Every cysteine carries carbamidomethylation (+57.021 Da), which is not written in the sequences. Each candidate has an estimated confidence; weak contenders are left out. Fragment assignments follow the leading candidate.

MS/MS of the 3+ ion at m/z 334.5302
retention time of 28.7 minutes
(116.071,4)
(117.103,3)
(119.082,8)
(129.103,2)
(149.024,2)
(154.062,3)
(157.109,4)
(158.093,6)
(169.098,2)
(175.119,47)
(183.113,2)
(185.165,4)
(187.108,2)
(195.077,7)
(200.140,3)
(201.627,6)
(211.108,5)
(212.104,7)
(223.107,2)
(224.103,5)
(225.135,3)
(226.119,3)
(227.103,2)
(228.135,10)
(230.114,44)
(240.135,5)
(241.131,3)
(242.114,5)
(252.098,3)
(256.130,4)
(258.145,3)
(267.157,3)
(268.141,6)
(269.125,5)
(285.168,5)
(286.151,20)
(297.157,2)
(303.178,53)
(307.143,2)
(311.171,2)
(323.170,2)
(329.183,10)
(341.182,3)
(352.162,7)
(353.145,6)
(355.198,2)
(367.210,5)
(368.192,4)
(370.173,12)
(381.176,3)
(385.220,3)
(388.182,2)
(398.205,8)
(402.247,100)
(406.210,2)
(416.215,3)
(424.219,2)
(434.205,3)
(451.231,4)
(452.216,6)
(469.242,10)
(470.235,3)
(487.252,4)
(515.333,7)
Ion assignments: 157.109 y1-H2O; 158.093 y1-NH3; 169.098 int(VS-H2O); 175.119 y1; 187.108 int(VS); 200.140 int(QV-CO); 201.627 y3(2+); 212.104 b2-H2O; 228.135 int(QV); 230.114 b2; 240.135 int(VSA-H2O); 258.145 int(VSA); 285.168 y2-H2O; 286.151 y2-NH3; 303.178 y2; 311.171 b3-H2O; 329.183 b3; 385.220 y3-NH3; 398.205 b4-H2O; 402.247 y3; 416.215 b4; 469.242 b5-H2O; 487.252 b5; 515.333 y4
Call: TQVSAIVQR (very high)
Chemical formula: C42H76N14O14
Error: +2.2 ppm
Matched intensity: 70%
Bond coverage: 7 of 8
Source protein: Tripartite motif-containing protein 16-like protein (TRIM16L, Q309B1)
Organism: Homo sapiens
Stretches of unproven order: T1-Q2

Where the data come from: Species sampled: Homo sapiens. The digest was prepared with trypsin. The peptide ions were fragmented by HCD.